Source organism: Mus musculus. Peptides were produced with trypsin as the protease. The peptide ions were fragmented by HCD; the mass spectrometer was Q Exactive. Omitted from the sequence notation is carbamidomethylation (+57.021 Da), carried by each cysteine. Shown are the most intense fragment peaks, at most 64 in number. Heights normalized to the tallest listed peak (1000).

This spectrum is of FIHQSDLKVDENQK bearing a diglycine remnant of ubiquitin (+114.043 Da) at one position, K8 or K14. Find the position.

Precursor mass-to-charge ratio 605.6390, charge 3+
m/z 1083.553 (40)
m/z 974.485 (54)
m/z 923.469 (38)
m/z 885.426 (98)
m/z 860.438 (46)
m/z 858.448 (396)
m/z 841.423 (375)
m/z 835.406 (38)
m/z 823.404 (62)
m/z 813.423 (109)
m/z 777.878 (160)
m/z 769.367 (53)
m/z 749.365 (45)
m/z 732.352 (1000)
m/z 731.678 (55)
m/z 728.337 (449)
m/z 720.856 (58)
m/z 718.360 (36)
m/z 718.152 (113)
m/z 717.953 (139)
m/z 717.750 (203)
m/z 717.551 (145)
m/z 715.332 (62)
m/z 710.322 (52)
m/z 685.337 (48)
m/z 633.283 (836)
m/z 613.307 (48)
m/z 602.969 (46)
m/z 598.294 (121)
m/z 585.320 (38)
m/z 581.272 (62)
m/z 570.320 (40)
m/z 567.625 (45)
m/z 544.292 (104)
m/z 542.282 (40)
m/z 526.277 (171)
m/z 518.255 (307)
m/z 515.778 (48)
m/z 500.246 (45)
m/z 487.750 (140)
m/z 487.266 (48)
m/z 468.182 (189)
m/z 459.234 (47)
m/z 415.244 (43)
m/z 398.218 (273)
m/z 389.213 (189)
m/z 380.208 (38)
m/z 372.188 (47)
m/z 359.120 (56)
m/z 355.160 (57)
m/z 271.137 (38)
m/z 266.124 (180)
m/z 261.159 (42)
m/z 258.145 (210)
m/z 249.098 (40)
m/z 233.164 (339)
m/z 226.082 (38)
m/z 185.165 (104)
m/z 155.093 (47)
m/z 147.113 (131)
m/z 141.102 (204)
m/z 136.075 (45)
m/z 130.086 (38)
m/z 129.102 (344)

For y4 at 518.255, y5 at 633.283 and y6 at 732.352, K8 gives a match and placement on K14 gives none. The site is K8, that is, FIHQSDLK[GG]VDENQK.

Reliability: 0.99
Matched peaks: 129.102: y1-H2O, 130.086: y1-NH3, 147.113: y1, 233.164: a2, 258.145: y2-NH3, 261.159: b2, 266.124: int HQ, 359.120: int DEN, 372.188: y3-NH3, 380.208: b3-H2O, 389.213: y3, 398.218: b3, 468.182: int HQSD, 487.750: y7++, 500.246: y4-H2O, 518.255: y4, 526.277: b4, 542.282: b8++, 544.292: y8++, 570.320: int DLK[GG]V, 613.307: b5, 633.283: y5, 710.322: b6-H2O, 715.332: y6-NH3, 728.337: b6, 732.352: y6, 769.367: y12-NH3++, 777.878: y12++, 813.423: a7, 823.404: b7-H2O, 841.423: b7, 974.485: y7, 1083.553: b8